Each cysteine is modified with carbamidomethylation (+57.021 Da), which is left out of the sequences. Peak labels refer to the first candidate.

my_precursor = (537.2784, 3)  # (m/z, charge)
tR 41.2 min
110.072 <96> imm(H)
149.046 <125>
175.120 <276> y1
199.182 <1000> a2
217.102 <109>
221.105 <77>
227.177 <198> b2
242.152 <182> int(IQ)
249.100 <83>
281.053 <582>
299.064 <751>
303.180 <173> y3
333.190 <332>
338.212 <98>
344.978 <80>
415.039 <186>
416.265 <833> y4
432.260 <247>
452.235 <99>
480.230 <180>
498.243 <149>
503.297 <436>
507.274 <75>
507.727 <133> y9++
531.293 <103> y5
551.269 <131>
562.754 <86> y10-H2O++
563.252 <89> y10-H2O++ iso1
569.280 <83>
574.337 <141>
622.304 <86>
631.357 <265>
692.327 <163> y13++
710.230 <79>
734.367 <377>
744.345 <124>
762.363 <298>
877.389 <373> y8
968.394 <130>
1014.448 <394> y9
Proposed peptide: LIAGIQHGCQ[+0.9840]DIGAR (prob. 99%)
Formula: C67H112N22O22S
Backbone bonds with an ion: 7 of 14
Protein match: Inosine-5'-monophosphate dehydrogenase 1 (IMPDH1, P20839)
Taxon: Homo sapiens

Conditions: The specimen is from Homo sapiens. Fragmentation technique: HCD.